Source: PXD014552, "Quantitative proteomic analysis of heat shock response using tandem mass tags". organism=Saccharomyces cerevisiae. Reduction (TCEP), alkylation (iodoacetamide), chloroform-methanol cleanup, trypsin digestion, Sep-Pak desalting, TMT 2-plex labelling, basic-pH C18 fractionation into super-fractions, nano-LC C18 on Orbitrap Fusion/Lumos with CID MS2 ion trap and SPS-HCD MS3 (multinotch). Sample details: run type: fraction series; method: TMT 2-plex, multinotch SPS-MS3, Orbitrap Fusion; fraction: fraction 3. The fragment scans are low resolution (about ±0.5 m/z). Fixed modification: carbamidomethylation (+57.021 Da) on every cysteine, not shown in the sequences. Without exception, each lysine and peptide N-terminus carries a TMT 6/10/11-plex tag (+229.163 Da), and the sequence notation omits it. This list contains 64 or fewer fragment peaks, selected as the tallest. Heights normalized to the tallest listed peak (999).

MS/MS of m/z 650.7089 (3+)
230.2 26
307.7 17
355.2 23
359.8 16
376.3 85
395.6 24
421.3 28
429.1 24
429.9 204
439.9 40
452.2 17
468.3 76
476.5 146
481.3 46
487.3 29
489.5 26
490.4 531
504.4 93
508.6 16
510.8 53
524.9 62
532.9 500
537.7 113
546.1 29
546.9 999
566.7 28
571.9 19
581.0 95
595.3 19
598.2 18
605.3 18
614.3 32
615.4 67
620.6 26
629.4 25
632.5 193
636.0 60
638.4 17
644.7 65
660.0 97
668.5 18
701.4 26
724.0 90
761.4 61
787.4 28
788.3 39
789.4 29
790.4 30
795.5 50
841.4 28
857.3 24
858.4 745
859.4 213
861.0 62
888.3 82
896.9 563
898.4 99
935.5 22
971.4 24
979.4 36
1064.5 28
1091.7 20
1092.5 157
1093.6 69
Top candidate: MKCTIPEQQK (0.99)
Modifications: only the fixed ones
Formula: C76[13C]12H151N18[15N]3O23S2
Matched intensity: 60%
Backbone bonds with an ion: 8 of 9
Source protein: Probable quinone oxidoreductase (ZTA1, P38230)
Location: 1-10
Neutral mass: 1949.105 Da
Peak annotations:
376.3: y1
429.9: y5++
439.9: b3++
487.3: y2-NH3
490.4: b4++
504.4: y2
537.7: b5-H2O++
546.9: b5++
615.4: y3-NH3
632.5: y3
660.0: b7++
701.4: b2-NH3
724.0: b8++
761.4: y4
795.5: y9++
858.4: y5
859.4: y5 iso1
971.4: y6
979.4: b4
1092.5: b5
1093.6: b5 iso1